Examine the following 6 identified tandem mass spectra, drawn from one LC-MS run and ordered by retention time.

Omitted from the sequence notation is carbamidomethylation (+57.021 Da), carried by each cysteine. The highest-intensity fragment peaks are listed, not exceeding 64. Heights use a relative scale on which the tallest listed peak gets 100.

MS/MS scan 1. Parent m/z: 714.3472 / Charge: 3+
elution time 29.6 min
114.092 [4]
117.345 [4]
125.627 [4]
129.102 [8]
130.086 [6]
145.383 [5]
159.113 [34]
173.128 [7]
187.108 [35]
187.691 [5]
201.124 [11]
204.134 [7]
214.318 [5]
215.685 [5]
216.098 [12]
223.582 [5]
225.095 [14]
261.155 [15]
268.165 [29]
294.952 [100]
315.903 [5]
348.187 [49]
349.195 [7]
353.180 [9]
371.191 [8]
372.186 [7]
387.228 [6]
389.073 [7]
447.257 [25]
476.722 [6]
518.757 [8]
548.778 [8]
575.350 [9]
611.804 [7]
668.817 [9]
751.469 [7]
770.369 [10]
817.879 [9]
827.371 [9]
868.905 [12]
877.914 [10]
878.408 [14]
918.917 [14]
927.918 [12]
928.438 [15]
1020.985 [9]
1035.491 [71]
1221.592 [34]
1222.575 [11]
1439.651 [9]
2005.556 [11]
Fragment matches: {"y2": 204.13, "y3": 261.16, "y4": 348.19, "y5": 447.26, "y6": 575.35, "y10": 1035.49, "y12": 1221.59, "y13++": 668.82, "y20++": 1020.99, "b2": 187.11, "b4": 387.23, "y1-H2O": 129.10, "y1-NH3": 130.09, "y16-H2O++": 817.88, "y18-H2O++": 918.92, "b3-H2O": 268.17, "a2": 159.11, "VT-CO internal": 173.13, "VT internal": 201.12, "TN internal": 216.10}
Assignment: VSVTTNTTDSVSDEEKVSGGK with an M+1 precursor
Posterior probability: 90%
Monoisotopic mass: 2139.0179 Da; Share of listed intensity explained: 54%; Bonds covered: 11 of 20; Organism: Homo sapiens

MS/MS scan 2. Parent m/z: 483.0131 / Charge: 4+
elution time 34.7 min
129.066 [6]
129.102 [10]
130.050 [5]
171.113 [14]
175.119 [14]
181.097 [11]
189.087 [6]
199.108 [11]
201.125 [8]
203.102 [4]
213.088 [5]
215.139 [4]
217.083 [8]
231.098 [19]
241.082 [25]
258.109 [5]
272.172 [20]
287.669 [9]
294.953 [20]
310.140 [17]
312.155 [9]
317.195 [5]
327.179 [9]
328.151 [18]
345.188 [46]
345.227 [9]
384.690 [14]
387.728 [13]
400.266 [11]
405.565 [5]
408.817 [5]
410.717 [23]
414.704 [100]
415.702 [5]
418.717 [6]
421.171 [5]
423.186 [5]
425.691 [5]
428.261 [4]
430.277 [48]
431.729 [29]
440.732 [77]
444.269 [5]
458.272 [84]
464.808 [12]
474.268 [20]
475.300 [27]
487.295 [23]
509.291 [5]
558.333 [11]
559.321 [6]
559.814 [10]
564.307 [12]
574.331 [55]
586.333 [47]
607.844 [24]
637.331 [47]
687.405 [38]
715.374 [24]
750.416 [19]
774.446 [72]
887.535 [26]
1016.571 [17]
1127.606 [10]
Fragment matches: {"y1": 175.12, "y2": 272.17, "y3": 400.27, "y4": 487.30, "y5": 574.33, "y5++": 287.67, "y7": 774.45, "y7++": 387.73, "y8": 887.54, "y8++": 444.27, "y9": 1016.57, "y10++": 559.32, "y11++": 607.84, "y11+++": 405.57, "b3": 345.19, "b4": 458.27, "b5": 586.33, "b6": 715.37, "b3-H2O": 327.18, "a3": 317.20, "a4": 430.28, "a5": 558.33, "PT-CO internal": 171.11, "PT-H2O internal": 181.10, "TS internal": 189.09, "PT internal": 199.11, "SI internal": 201.13, "TE-CO internal": 203.10, "TE-H2O internal": 213.09, "TE internal": 231.10, "QE internal": 258.11, "EPT-H2O internal": 310.14, "EPT internal": 328.15}
Assignment: RTSIQEPTEISLSSKPR
Posterior probability: 99%
Monoisotopic mass: 1928.0327 Da; Share of listed intensity explained: 55%; Bonds covered: 13 of 16; Organism: Homo sapiens

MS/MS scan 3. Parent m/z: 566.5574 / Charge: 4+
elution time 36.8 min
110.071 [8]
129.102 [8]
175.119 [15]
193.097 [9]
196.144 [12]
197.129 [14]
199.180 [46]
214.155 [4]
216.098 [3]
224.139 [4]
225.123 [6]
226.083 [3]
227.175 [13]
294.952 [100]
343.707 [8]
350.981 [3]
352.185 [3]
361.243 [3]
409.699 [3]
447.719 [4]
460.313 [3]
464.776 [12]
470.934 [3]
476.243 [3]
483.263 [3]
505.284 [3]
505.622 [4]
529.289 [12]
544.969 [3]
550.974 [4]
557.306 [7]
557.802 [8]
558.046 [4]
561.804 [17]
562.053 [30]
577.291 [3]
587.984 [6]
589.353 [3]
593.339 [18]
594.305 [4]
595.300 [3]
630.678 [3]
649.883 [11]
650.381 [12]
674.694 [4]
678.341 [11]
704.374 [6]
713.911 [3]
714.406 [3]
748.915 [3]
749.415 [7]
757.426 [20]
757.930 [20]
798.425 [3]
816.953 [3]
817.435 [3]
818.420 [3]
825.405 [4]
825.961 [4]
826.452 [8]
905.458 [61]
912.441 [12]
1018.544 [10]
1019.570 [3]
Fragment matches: {"y1": 175.12, "y5++": 343.71, "y7++": 464.78, "y8++": 529.29, "y9++": 593.34, "y10++": 649.88, "y11++": 713.91, "y12++": 757.43, "y12+++": 505.28, "y13++": 825.96, "y13+++": 550.97, "b12+++": 483.26, "y6-NH3": 798.43, "y12-NH3++": 748.92, "y13-H2O++": 816.95, "y13-NH3++": 817.44, "b2-H2O": 224.14, "b2-NH3": 225.12, "b5-H2O": 594.31, "b7-H2O++": 409.70, "a2": 214.16, "prec-H2O++++": 561.80, "prec-NH3++++": 562.05, "H immonium": 110.07, "y12+++ isotope": 505.62, "y10++ isotope": 650.38, "y12-NH3++ isotope": 749.42, "y12++ isotope": 757.93}
Assignment: QLNQQHSQIKEIENQLRR with an M+1 precursor
Posterior probability: 90%
Monoisotopic mass: 2261.1989 Da; Share of listed intensity explained: 38%; Bonds covered: 10 of 17; Organism: Homo sapiens

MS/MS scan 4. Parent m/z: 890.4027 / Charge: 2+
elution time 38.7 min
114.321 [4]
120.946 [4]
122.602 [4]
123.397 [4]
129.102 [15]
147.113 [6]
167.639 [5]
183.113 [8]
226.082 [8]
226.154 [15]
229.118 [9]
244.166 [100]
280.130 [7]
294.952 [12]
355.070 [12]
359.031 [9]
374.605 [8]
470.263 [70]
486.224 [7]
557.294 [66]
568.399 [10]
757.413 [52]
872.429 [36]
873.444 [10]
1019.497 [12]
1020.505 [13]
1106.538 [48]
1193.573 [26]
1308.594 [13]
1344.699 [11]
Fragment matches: {"y1": 147.11, "y2": 244.17, "y4": 470.26, "y5": 557.29, "y7": 757.41, "y8": 872.43, "y9": 1019.50, "y10": 1106.54, "y11": 1193.57, "y12": 1308.59, "b2": 229.12, "y1-H2O": 129.10, "y2-H2O": 226.15, "y9 isotope": 1020.51}
Assignment: IDQDN(deam)SSFDSLSPEPK
Posterior probability: 90%
Also possible: IDQDNSSFDSLSPEPK with an M+1 precursor (5%)
Either deamidation, or the instrument picked a heavier isotope.
Monoisotopic mass: 1778.7847 Da; Share of listed intensity explained: 79%; Bonds covered: 11 of 15; Organism: Homo sapiens

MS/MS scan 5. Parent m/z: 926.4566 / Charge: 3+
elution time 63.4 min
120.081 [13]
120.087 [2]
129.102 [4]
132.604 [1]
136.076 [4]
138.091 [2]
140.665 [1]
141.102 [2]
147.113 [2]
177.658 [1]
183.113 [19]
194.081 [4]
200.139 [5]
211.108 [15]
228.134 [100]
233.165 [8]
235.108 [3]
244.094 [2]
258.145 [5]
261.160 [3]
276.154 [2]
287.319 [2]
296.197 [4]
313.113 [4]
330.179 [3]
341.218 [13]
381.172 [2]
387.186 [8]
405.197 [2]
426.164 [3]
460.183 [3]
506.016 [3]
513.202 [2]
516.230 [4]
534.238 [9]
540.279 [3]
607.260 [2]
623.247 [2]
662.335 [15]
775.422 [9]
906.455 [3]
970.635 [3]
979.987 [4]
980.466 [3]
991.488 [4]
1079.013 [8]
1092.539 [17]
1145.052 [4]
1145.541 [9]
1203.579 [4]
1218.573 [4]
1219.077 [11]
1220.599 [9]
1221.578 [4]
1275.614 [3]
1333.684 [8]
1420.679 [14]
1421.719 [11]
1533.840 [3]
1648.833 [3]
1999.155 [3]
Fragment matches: {"y1": 147.11, "y2": 276.15, "y3": 405.20, "y4": 534.24, "y5": 662.34, "y6": 775.42, "y8": 991.49, "y9": 1092.54, "y10": 1220.60, "y11": 1333.68, "y14": 1648.83, "y15++": 906.46, "y16++": 979.99, "y19++": 1145.05, "y20++": 1218.57, "b2": 228.13, "b3": 341.22, "y1-H2O": 129.10, "y2-H2O": 258.15, "y3-H2O": 387.19, "y4-H2O": 516.23, "y10-NH3": 1203.58, "y18-NH3++": 1079.01, "b2-NH3": 211.11, "a2": 200.14, "IF-CO internal": 233.17, "SF internal": 235.11, "DQ internal": 244.09, "IF internal": 261.16, "FYD internal": 426.16, "F immonium": 120.08, "Y immonium": 136.08, "y20++ isotope": 1219.08}
Assignment: LNIFDQSFYDLSLQTSEIKEEEK with an M+1 precursor
Posterior probability: 90%
Monoisotopic mass: 2775.3491 Da; Share of listed intensity explained: 73%; Bonds covered: 16 of 22; Organism: Homo sapiens

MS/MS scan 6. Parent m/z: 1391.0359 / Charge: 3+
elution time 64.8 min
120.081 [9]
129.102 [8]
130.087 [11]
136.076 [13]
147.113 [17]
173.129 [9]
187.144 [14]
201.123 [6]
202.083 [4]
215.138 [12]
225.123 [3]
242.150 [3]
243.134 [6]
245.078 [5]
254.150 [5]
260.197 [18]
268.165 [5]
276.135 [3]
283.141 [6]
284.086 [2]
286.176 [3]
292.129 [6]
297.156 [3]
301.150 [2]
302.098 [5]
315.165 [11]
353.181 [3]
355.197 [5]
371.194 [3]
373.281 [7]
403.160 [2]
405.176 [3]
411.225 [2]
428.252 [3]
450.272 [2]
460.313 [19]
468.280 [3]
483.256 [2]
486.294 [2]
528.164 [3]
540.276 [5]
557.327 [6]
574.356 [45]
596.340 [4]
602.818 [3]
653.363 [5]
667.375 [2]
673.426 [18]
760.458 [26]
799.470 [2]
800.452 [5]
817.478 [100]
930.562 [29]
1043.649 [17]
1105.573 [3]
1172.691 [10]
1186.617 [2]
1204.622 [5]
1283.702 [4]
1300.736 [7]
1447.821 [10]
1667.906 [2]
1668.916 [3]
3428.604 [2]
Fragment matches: {"y1": 147.11, "y2": 260.20, "y3": 373.28, "y3++": 187.14, "y4": 460.31, "y5": 574.36, "y6": 673.43, "y7": 760.46, "y8": 817.48, "y9": 930.56, "y10": 1043.65, "y11": 1172.69, "y13": 1447.82, "y15": 1667.91, "b2": 215.14, "b3": 286.18, "b5": 486.29, "b11": 1204.62, "y1-H2O": 129.10, "y1-NH3": 130.09, "y5-NH3": 557.33, "y8-H2O": 799.47, "y8-NH3": 800.45, "b3-H2O": 268.17, "b4-H2O": 355.20, "b5-H2O": 468.28, "b6-H2O": 596.34, "b7-H2O": 667.38, "b11-H2O": 1186.62, "SL-CO internal": 173.13, "SL internal": 201.12, "NS internal": 202.08, "LE-H2O internal": 225.12, "LQ internal": 242.15, "LE internal": 243.13, "ED internal": 245.08, "FQ internal": 276.14, "SVN-H2O internal": 283.14, "DGE-H2O internal": 284.09, "YQ internal": 292.13, "NSL-H2O internal": 297.16, "SVN internal": 301.15, "DGE internal": 302.10, "NSL internal": 315.17, "ELQ-H2O internal": 353.18, "ELQ internal": 371.19, "FQE internal": 405.18, "NSLL internal": 428.25, "F immonium": 120.08, "Y immonium": 136.08, "y15 isotope": 1668.92}
Assignment: TLASLQAEYQVLASLELQDGEDEGYFQELLGSVNSLLK
Posterior probability: 99%
Monoisotopic mass: 4170.0896 Da; Share of listed intensity explained: 92%; Bonds covered: 17 of 37; Organism: Homo sapiens

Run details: Sample organism: Homo sapiens. Digest: trypsin. Fragmented by HCD.